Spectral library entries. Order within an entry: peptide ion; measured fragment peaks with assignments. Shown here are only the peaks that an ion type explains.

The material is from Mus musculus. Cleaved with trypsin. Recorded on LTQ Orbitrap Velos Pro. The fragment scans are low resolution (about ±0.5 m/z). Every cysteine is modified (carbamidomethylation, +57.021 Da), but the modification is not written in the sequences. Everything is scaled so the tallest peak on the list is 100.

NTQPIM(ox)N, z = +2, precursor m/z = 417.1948
132.9, 19 y1; 263.0, 14 y2-NH3; 280.1, 47 y2; 344.1, 21 b3;
408.4, 97 prec-H2O²⁺; 473.2, 17 y4-NH3; 490.2, 47 y4; 536.3, 6 b5-H2O;
554.3, 65 b5; 618.3, 6 y5; 683.3, 6 b6-H2O; 701.3, 100 b6
Posterior probability: 98%